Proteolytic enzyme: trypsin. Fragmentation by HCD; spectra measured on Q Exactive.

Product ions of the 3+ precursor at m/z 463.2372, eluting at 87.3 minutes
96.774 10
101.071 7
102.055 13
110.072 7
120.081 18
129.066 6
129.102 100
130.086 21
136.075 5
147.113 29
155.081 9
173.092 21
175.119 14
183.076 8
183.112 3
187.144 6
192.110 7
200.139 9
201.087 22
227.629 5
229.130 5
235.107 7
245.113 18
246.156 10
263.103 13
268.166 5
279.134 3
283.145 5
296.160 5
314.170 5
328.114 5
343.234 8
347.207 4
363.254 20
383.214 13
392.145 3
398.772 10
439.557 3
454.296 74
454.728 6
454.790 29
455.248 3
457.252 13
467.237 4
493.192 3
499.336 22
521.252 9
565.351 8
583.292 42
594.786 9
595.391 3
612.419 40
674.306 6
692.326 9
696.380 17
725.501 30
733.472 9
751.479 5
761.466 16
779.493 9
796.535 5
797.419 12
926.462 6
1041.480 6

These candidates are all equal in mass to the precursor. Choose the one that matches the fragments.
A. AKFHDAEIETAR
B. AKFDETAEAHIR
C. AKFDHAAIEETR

B = AKFDETAEAHIR. Matches among the b and y ions: 7 for A, 10 for B and 7 for C.

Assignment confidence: firm, 99%
Assigned peaks: 175.12: y1; 696.38: y6; 797.42: y7; 926.46: y8; 1041.48: y9; 521.25: y9^2+; 594.79: y10^2+; 439.56: y11^3+; 200.14: b2; 347.21: b3; 692.33: b6; 454.73: y8-H2O^2+; 183.11: b2-NH3; 674.31: b6-H2O; 102.06: E immonium; 110.07: H immonium; 120.08: F immonium